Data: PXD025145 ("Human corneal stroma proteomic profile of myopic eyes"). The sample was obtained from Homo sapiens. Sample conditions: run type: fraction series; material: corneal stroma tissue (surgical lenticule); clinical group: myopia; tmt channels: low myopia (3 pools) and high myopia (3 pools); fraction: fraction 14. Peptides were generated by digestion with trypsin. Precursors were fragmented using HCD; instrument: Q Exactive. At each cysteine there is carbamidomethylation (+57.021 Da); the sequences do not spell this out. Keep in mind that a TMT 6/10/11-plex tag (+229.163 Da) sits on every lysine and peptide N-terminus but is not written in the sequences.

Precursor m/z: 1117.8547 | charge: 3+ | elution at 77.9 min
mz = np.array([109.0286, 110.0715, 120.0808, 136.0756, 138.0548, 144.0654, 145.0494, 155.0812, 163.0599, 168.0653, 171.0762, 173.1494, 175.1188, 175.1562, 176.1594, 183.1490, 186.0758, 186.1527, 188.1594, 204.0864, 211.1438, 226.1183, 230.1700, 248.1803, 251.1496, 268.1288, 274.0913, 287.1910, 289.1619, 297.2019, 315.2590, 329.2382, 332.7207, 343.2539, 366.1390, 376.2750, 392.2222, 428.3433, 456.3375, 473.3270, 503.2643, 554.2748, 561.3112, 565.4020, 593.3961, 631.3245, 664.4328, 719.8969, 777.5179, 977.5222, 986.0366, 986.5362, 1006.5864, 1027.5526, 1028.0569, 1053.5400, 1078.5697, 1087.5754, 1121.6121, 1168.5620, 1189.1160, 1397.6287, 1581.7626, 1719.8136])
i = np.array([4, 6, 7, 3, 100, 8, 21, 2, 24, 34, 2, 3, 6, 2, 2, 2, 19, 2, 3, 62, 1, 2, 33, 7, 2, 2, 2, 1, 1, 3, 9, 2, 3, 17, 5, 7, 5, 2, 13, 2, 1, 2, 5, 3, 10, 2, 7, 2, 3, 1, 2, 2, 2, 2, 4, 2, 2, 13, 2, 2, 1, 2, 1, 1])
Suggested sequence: LLHALGGDDFLGMLN(HexNAc2Hex6)R picked at isotope +2 (confidence 0.90)
Molecular formula: C137[13C]4H230N25[15N]O64S
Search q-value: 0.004
Protein: Prenylcysteine oxidase 1 (PCYOX1, Q9UHG3)
Organism: Homo sapiens
Precursor neutral mass: 3350.542 Da (M+2 peak)
Residues the ladder does not order: G6-D8, F10-G12, M13-L14
Identified fragments: 110.0715: H immonium, 120.0808: F immonium, 138.0548: ox HexNAc fragment, 144.0654: ox HexNAc fragment, 168.0653: ox HexNAc-2H2O, 175.1188: y1, 186.0758: ox HexNAc-H2O, 204.0864: ox HexNAc, 230.1700: cleaved tag, 251.1496: internal-LH, 289.1619: y2, 297.2019: b3++, 315.2590: a1, 332.7207: b4++, 343.2539: b1, 366.1390: ox HexHexNAc, 428.3433: a2, 456.3375: b2, 561.3112: b9++, 565.4020: a3, 593.3961: b3, 664.4328: b4, 719.8969: b12++, 777.5179: b5, 986.0366: Y0++, 986.5362: Y0++ isotope, 1006.5864: b8, 1087.5754: Y1++, 1121.6121: b9, 1189.1160: Y2++